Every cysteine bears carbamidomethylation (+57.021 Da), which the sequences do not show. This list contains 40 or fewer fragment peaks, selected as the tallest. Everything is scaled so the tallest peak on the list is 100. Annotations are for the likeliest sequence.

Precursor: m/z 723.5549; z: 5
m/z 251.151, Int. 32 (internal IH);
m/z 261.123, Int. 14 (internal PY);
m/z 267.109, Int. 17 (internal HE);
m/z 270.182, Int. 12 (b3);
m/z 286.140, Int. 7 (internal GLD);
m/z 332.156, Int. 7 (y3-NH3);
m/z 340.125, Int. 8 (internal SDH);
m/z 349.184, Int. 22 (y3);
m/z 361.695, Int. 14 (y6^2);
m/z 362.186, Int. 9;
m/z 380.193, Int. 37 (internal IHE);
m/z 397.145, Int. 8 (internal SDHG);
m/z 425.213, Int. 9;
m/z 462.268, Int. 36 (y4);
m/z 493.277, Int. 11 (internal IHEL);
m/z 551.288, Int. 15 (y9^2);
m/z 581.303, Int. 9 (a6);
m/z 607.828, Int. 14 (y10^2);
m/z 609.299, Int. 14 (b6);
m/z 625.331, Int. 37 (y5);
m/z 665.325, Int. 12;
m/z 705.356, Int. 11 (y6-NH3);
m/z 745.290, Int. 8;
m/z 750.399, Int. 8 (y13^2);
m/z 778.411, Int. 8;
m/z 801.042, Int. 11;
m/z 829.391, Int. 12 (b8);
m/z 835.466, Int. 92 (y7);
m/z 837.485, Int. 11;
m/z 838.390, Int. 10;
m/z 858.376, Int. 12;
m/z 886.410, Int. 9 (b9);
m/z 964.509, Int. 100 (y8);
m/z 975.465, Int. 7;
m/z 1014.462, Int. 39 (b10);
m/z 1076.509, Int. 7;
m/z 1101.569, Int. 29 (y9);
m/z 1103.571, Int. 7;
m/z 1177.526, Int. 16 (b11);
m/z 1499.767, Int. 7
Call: GVISDHGYGQYFTHSTGHGIGLDIHELPYISSR (prob. 0.90)
Monoisotopic mass: 3612.7386 Da; Share of listed intensity explained: 84%; Bonds covered: 15 of 32; Observed mass: 3612.738 Da; Order not fixed by the main ion series: G1-I3, S4-H6, G7-Y8, F12-I20, G21-D23, S31-R33

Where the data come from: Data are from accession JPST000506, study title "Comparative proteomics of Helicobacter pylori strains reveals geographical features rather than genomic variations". Sample conditions: organism: Helicobacter pylori. The proteins were cleaved with trypsin.